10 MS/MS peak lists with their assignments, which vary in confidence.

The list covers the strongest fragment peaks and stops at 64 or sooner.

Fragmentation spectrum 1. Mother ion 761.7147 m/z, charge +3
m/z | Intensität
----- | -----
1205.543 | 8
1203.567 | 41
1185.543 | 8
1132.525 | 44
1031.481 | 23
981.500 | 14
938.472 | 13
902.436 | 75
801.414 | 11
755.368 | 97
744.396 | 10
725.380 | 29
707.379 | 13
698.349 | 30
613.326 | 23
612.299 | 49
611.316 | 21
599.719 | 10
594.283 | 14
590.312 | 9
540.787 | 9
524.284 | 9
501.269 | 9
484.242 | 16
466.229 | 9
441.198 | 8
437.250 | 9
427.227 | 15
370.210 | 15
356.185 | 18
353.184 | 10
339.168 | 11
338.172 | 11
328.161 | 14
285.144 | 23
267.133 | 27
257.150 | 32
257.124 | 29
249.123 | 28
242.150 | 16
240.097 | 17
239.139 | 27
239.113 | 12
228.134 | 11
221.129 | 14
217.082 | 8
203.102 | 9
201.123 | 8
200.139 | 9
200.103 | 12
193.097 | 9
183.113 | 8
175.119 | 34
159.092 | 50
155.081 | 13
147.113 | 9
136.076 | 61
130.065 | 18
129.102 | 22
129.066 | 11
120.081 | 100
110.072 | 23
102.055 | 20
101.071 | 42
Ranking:
1. [+42.0106]-ELAQQIQQVATEFGSSSYVR: 70%
2. none of these: 30%
Ions assigned: y1 = 175.119, y3 = 437.250, y4 = 524.284, y5 = 611.316, y6 = 698.349, y7 = 755.368, y8 = 902.436, y9 = 1031.481, y10 = 1132.525, y11 = 1203.567, b2 = 285.144, b3 = 356.185, b4 = 484.242, b5 = 612.299, b6 = 725.380, b8 = 981.500, y11-H2O = 1185.543, b2-H2O = 267.133, b3-H2O = 338.172, b4-H2O = 466.229, b5-H2O = 594.283, b6-H2O = 707.379, a2 = 257.150, int(AQ) = 200.103, int(QV-CO) = 200.139, int(QV) = 228.134, int(QI) = 242.150, int(QQ) = 257.124, int(AQQ) = 328.161, int(QQI) = 370.210, int(QQVA) = 427.227, immonium Q = 101.071, immonium E = 102.055, immonium F = 120.081, immonium Y = 136.076

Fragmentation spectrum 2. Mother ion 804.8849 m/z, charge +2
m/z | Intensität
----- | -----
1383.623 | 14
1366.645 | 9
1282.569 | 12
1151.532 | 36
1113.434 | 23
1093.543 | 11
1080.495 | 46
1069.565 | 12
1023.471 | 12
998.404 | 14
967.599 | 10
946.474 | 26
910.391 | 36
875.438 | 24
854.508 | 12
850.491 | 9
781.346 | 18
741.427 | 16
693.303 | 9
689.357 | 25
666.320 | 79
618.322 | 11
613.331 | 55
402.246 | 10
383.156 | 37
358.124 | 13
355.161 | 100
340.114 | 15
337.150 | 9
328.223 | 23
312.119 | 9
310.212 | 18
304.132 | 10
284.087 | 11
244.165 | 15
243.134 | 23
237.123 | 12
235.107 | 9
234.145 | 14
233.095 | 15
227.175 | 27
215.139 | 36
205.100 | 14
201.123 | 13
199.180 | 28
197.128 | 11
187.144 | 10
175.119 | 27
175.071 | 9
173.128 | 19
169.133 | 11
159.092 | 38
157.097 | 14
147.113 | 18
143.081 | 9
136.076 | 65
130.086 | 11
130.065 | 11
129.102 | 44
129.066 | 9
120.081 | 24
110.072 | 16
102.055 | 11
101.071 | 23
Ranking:
1. LETGN[+0.9840]FAWASEGVAR: 95%
Monoisotopic mass: 1607.7580 Da
Bonds covered: 8 of 14
Organism: Drosophila melanogaster
Residues the ladder does not order: L1-E2, T3-N5, S10-E11, G12-A14
Ions assigned: y1 = 175.119, y4 = 402.246, y6 = 618.322, y7 = 689.357, y8 = 875.438, y9 = 946.474, y10 = 1093.543, y13 = 1366.645, b2 = 243.134, a2 = 215.139, immonium E = 102.055, immonium F = 120.081, immonium W = 159.092

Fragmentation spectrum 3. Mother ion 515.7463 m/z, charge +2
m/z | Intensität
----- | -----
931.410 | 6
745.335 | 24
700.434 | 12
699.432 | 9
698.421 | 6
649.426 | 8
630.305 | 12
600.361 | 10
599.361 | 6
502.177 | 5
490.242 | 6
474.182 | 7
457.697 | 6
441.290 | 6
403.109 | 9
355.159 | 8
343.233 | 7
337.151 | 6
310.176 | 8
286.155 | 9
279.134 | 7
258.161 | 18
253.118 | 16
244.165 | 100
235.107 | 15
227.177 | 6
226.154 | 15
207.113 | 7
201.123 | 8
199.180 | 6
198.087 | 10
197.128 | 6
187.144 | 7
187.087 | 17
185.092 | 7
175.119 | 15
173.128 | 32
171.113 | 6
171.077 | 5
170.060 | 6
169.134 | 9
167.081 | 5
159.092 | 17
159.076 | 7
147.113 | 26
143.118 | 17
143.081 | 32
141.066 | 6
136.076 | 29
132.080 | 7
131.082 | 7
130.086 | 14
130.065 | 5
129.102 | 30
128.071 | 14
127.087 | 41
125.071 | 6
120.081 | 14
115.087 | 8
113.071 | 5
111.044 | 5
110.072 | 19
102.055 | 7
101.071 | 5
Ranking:
1. VWDN[+0.9840]GDVPK: 95%
Monoisotopic mass: 1029.4767 Da
Bonds covered: 6 of 8
Organism: Drosophila melanogaster
Residues the ladder does not order: N4-D6
Ions assigned: y1 = 147.113, y2 = 244.165, y3 = 343.233, y6 = 630.305, y7 = 745.335, y8 = 931.410, b2 = 286.155, y1-H2O = 129.102, y1-NH3 = 130.086, y2-H2O = 226.154, y8-NH3++ = 457.697, a2 = 258.161, int(DN[+0.9840]GD) = 403.109, immonium W = 159.092

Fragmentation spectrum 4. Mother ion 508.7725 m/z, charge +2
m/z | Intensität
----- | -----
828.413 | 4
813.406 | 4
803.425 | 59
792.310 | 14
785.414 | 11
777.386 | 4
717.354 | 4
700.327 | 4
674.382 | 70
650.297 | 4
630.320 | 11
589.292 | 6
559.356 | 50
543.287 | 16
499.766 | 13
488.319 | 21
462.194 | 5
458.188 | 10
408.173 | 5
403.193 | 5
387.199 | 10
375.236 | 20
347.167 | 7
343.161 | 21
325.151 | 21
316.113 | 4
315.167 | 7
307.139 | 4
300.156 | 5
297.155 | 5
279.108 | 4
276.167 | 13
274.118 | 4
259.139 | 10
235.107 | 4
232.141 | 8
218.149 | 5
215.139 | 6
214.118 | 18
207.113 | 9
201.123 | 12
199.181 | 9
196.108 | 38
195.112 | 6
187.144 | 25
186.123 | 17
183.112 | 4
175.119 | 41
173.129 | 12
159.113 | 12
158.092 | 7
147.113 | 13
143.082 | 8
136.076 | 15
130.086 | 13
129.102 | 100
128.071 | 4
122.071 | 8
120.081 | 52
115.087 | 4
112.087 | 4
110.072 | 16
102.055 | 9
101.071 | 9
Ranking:
1. [+27.9949]-GKEDALVTR: 65%
2. GK[+27.9949]EDALVTR: 20%
The doubt is over which residue is modified.
Organism: Drosophila melanogaster
Ions assigned (top candidate): y1 = 175.119, y2 = 276.167, y3 = 375.236, y4 = 488.319, y5 = 559.356, y6 = 674.382, y7 = 803.425, b2 = 214.118, b3 = 343.161, b4 = 458.188, y1-NH3 = 158.092, y2-NH3 = 259.139, y7-H2O = 785.414, b2-H2O = 196.108, b3-H2O = 325.151, a2 = 186.123, a3 = 315.167, p-H2O++ = 499.766, int(VT-CO) = 173.129, int(VT-H2O) = 183.112, int(VT) = 201.123, int(DAL) = 300.156, int(EDA) = 316.113, immonium E = 102.055, immonium R-NH3 = 112.087

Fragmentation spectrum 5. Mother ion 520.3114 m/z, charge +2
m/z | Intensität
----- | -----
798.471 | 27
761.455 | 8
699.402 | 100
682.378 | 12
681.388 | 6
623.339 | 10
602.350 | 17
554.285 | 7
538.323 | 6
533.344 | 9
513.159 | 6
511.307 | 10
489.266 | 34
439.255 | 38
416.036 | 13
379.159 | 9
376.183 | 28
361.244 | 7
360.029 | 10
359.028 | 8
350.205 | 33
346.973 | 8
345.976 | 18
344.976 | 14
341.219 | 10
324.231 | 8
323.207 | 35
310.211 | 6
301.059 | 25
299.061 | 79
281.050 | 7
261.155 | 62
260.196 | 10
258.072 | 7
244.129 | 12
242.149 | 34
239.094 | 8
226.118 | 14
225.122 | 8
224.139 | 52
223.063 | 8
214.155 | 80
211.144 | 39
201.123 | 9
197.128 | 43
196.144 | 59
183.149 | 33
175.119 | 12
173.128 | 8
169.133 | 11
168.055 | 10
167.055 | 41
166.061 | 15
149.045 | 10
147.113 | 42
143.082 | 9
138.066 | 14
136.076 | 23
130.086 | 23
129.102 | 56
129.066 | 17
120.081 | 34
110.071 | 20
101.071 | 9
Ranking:
1. QIVPLLN[+0.9840]NK: 98%
Monoisotopic mass: 1038.6073 Da
Bonds covered: 7 of 8
Residues the ladder does not order: Q1-I2
Ions assigned: y1 = 147.113, y2 = 261.155, y3 = 376.183, y4 = 489.266, y5 = 602.350, y6 = 699.402, y6++ = 350.205, y7 = 798.471, b2 = 242.149, b3 = 341.219, y1-H2O = 129.102, y1-NH3 = 130.086, y2-NH3 = 244.129, y6-NH3 = 682.378, b2-H2O = 224.139, b2-NH3 = 225.122, b3-H2O = 323.207, b5-H2O = 533.344, b7-H2O = 761.455, a1 = 101.071, a2 = 214.155, p-H2O++ = 511.307, int(VP-CO) = 169.133, int(PL-CO) = 183.149, int(VP) = 197.128, int(PL) = 211.144, int(IVP) = 310.211, int(PLLN[+0.9840]) = 439.255

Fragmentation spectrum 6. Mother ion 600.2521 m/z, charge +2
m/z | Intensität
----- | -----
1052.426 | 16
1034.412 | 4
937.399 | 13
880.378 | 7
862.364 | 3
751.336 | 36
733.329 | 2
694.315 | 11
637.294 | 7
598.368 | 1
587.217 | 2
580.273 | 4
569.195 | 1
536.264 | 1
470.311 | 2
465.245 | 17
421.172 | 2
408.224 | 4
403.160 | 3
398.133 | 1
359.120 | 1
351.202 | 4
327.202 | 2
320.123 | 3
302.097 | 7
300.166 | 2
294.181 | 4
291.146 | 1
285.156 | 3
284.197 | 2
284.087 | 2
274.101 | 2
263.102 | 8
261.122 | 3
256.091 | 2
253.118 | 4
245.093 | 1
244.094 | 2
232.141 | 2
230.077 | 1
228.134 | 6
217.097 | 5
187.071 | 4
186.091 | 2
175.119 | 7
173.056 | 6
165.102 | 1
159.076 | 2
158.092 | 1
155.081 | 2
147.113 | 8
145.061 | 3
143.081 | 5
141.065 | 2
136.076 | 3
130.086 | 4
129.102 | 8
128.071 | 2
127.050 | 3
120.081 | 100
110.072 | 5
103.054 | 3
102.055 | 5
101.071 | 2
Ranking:
1. FN[+0.9840]GEGGGDGGGFK: 99%
Monoisotopic mass: 1198.4891 Da
Bonds covered: 12 of 12
Organism: Drosophila melanogaster
Residues the ladder does not order: none
Ions assigned: y1 = 147.113, y2 = 294.181, y3 = 351.202, y4 = 408.224, y5 = 465.245, y6 = 580.273, y7 = 637.294, y8 = 694.315, y9 = 751.336, y10 = 880.378, y11 = 937.399, y12 = 1052.426, b2 = 263.102, b3 = 320.123, y1-H2O = 129.102, y1-NH3 = 130.086, y9-H2O = 733.329, y10-H2O = 862.364, y12-H2O = 1034.412, b2-H2O = 245.093, int(N[+0.9840]G-CO) = 145.061, int(GE-CO) = 159.076, int(N[+0.9840]G) = 173.056, int(GE) = 187.071, int(GGD) = 230.077, int(GEG) = 244.094, int(N[+0.9840]GE-H2O) = 284.087, int(N[+0.9840]GE) = 302.097, int(N[+0.9840]GEG) = 359.120, immonium E = 102.055, immonium F = 120.081

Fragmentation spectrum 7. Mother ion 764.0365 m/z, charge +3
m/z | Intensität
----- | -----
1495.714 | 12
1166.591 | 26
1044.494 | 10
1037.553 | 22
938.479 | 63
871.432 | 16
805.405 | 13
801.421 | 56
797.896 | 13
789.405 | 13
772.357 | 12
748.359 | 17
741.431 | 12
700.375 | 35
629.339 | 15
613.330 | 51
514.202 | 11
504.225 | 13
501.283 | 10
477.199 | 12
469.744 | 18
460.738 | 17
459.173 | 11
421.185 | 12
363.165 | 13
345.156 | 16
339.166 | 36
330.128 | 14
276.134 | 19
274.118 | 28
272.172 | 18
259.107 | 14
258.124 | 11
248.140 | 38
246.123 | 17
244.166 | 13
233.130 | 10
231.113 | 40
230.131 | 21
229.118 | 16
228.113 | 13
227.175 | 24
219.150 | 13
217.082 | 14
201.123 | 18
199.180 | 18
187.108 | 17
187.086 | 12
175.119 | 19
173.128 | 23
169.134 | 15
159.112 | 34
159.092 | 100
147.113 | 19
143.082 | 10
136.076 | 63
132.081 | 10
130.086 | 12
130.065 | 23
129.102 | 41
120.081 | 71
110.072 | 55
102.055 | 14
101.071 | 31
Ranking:
1. QFSWFVDDVEVHTAQTQPR: 99%
Monoisotopic mass: 2289.0814 Da
Bonds covered: 14 of 18
Termini: one end was not made by the enzyme
Residues the ladder does not order: Q1-F2, D7-V9, T16-Q17
Ions assigned: y1 = 175.119, y2 = 272.172, y4 = 501.283, y5 = 629.339, y6 = 700.375, y7 = 801.421, y8 = 938.479, y8++ = 469.744, y9 = 1037.553, y10 = 1166.591, y13 = 1495.714, y13++ = 748.359, y14++ = 797.896, y15++ = 871.432, b2 = 276.134, b3 = 363.165, y8-H2O++ = 460.738, b2-H2O = 258.124, b2-NH3 = 259.107, b3-H2O = 345.156, a1 = 101.071, a2 = 248.140, int(VE-CO) = 201.123, int(VE) = 229.118, int(SW-CO) = 246.123, int(SW) = 274.118, int(VDD) = 330.128, int(FSW) = 421.185, int(DDVE) = 459.173, int(FVDD) = 477.199, immonium E = 102.055, immonium H = 110.072, immonium F = 120.081, immonium W = 159.092

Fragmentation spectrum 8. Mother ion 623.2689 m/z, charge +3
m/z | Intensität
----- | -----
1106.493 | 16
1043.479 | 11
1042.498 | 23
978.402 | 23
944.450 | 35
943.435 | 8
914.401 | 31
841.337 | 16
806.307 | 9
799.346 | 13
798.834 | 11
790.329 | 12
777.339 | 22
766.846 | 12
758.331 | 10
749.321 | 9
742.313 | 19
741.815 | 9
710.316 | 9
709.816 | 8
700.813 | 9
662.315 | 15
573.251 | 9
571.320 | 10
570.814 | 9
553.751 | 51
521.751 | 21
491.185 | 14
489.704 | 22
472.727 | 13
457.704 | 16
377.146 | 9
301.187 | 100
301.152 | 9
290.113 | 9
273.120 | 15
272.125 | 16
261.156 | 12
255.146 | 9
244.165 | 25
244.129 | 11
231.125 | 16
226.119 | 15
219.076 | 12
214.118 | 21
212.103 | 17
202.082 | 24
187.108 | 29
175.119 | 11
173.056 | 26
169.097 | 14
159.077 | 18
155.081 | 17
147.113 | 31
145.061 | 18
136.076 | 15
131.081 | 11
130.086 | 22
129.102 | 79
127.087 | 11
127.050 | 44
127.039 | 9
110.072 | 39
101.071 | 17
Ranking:
1. GDVNSAW[+31.9898]KHDM[+15.9949]YDGPK: 80%
2. GDVNSAW[+31.9898]KH[+15.9949]DMYDGPK: 5%
3. none of these: 15%
The doubt is over which residue is modified.
Organism: Drosophila melanogaster
Ions assigned (top candidate): y1 = 147.113, y2 = 244.165, y3 = 301.187, y7 = 841.337, y8 = 978.402, y8++ = 489.704, y9 = 1106.493, y9++ = 553.751, y12++ = 741.815, y13++ = 798.834, b2 = 173.056, b3 = 272.125, y1-H2O = 129.102, y1-NH3 = 130.086, y6-CH4SO = 662.315, y7-CH4SO = 777.339, y8-CH4SO = 914.401, y8-CH4SO++ = 457.704, y9-CH4SO = 1042.498, y9-CH4SO++ = 521.751, y12-CH4SO++ = 709.816, y13-CH4SO++ = 766.846, y13-NH3++ = 790.329, a2 = 145.061, a3 = 244.129, int(NSA) = 273.120, int(VNS) = 301.152, int(SAW[+31.9898]) = 377.146, int(NSAW[+31.9898]) = 491.185, immonium H = 110.072, immonium Y = 136.076, y12-CH4SO++ M+1 = 710.316

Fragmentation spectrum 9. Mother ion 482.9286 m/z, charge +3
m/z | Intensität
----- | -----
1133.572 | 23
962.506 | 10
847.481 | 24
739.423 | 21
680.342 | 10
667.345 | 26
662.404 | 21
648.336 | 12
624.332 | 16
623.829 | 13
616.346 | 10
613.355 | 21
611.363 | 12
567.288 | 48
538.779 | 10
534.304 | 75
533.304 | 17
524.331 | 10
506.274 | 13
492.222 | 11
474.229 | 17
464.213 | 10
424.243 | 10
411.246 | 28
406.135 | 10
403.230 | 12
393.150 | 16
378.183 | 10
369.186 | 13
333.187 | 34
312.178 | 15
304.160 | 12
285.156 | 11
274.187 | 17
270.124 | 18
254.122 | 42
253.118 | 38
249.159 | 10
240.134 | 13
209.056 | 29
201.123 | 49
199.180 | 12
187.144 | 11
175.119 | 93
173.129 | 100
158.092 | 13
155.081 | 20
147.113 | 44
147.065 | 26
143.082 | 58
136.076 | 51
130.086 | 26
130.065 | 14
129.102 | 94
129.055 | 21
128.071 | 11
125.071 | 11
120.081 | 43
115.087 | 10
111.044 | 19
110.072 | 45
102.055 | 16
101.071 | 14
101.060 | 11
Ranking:
1. ISIGNN[+0.9840]GQKPVYR: 98%
Monoisotopic mass: 1445.7627 Da
Bonds covered: 9 of 12
Residues the ladder does not order: G7-Q8, P10-Y12
Ions assigned: y1 = 175.119, y4 = 534.304, y5 = 662.404, y7 = 847.481, y7++ = 424.243, y8 = 962.506, y9++ = 538.779, y10 = 1133.572, y10++ = 567.288, y11++ = 623.829, y12++ = 667.345, b2 = 201.123, y1-NH3 = 158.092, a2 = 173.129, int(IGN) = 285.156, immonium Q = 101.071, immonium Y = 136.076, y11++ M+1 = 624.332

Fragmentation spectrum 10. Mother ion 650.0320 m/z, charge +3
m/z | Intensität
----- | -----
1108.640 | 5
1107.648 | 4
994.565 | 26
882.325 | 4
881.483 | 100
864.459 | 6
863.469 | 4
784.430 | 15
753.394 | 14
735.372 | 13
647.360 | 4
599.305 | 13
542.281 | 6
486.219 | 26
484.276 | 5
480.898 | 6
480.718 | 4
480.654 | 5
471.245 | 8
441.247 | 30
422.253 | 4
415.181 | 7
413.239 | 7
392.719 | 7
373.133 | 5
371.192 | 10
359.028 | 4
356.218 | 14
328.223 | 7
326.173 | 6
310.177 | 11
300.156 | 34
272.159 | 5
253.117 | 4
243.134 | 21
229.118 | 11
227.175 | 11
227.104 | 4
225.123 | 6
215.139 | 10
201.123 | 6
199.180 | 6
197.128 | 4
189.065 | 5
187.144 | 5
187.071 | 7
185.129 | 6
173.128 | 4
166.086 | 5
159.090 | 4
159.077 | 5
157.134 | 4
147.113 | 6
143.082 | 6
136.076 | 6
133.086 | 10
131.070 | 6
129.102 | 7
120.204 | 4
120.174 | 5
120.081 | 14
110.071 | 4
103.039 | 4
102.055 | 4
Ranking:
1. [+27.9949]-TLIDALDAILPPARPTDK: 85%
2. none of these: 15%
Monoisotopic mass: 1947.0677 Da
Bonds covered: 10 of 17
Organism: Drosophila melanogaster
Residues the ladder does not order: T1-L2, D7-A8, P12-D17
Ions assigned: y1 = 147.113, y7 = 784.430, y7++ = 392.719, y8 = 881.483, y8++ = 441.247, y9 = 994.565, y10 = 1107.648, y12++ = 647.360, b2 = 243.134, b3 = 356.218, b4 = 471.245, b5 = 542.281, y1-H2O = 129.102, y8-H2O = 863.469, y8-NH3 = 864.459, b2-H2O = 225.123, a1 = 102.055, a2 = 215.139, a3 = 328.223, int(AL-CO) = 157.134, int(DA-CO) = 159.077, int(AL) = 185.129, int(DA) = 187.071, int(LI-CO) = 199.180, int(ID-CO) = 201.123, int(LI) = 227.175, int(ID) = 229.118, int(IDA) = 300.156, int(ALDA) = 371.192, int(LIDA) = 413.239, int(DALD) = 415.181, int(PPAR) = 422.253

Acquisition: The sample was taken from Drosophila melanogaster. The proteins had been digested by trypsin. Data were collected with HCD fragmentation on Q Exactive.